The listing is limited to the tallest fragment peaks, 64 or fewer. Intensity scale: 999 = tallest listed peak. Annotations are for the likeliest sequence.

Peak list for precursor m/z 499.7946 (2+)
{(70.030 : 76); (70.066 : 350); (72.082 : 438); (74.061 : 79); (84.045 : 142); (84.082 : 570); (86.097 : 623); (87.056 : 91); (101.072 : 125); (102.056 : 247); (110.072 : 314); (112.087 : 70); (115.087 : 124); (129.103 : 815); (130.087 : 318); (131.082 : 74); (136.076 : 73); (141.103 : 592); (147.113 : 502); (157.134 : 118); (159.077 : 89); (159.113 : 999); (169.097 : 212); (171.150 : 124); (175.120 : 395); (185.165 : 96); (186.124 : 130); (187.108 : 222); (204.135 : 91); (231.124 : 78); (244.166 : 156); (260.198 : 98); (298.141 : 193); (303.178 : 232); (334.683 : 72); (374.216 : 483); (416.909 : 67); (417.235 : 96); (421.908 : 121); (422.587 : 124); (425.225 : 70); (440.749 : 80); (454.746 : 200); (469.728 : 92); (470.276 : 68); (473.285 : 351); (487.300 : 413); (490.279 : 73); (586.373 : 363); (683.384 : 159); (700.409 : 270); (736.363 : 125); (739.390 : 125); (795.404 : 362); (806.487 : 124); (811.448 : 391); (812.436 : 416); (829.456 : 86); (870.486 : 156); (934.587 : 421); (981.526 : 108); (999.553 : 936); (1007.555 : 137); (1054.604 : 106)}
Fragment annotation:
| m/z | ion |
|---|---|
| 72.08 | imm V |
| 84.08 | imm K-NH3 |
| 86.10 | imm L/I |
| 110.07 | imm H |
| 129.10 | y1-H2O+ |
| 130.09 | y1-NH3+ |
| 147.11 | y1+ |
| 260.20 | y2+ |
| 334.68 | b5++ |
| 739.39 | b6+ |
| 806.49 | y7-CH4SO+ |
| 870.49 | y7+ |
Putative peptide: KH(cam)M(ox)VVALK
Est. probability: 40%
Other contenders: K(cam)HM(ox)VVALK (20%); something unlisted (40%)
Measured neutral mass: 997.575 Da

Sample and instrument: The sample was obtained from Sordaria macrospora. Experimental condition: material: mycelium; medium: Sordaria Westergaard's medium with 50 nM biotin and 40 mg/L arginine; time: 4 days growth; treatment: biotin boost 10 µM, 30 min; extract: biotin affinity purification (Strep-Tactin). Protein cleavage by trypsin. These spectra were measured on Q Exactive HF. Charge deconvolution was applied to those fragments whose charge was readable.